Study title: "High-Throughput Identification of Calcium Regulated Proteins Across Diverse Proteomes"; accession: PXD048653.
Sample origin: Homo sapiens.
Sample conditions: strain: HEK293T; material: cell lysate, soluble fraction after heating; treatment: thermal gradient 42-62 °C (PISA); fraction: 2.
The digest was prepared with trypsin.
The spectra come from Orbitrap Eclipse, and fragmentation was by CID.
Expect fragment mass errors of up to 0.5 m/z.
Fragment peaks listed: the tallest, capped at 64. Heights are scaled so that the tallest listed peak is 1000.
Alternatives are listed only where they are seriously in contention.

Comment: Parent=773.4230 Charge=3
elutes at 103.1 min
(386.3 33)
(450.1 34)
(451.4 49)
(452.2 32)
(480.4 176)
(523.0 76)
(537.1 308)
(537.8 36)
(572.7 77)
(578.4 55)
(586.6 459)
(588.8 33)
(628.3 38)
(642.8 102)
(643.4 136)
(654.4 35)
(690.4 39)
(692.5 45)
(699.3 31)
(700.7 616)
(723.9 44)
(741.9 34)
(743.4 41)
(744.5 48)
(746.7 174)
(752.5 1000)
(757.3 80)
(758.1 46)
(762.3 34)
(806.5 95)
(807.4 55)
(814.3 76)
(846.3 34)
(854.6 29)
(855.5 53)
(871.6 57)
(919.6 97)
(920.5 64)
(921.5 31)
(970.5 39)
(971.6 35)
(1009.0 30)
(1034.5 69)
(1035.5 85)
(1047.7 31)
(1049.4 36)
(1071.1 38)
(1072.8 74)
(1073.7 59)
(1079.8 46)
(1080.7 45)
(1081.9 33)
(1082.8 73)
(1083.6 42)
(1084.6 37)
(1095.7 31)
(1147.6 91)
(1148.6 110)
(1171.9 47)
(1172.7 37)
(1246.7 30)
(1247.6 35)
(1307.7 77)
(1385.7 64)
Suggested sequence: [TMTpro]-RGELAQLVIDLNNQM[Oxidation]QR
Posterior probability: 99%
Modified residues: a TMTpro tag on the N-terminus and oxidation on M15 | Formula: C91[13C]7H169N29[15N]2O31S | Monoisotopic mass: 2317.2497 Da | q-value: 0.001 | Protein: Autophagy-related protein 16-1 (ATG16L1, Q676U5)
Fragment ions:
ion	m/z
b10(2+)	700.7
b8(2+)	586.6
b7(2+)	537.1
b6(2+)	480.4
b9(2+)	642.8
y7	919.6
y6	806.5
y9	1147.6
b11(2+)	757.3
y8	1034.5
y7 iso1	920.5
y6 iso1	807.4
y4	578.4
y12(2+)	744.5
b8	1171.9
y5	692.5
b8 iso1	1172.7
y10	1246.7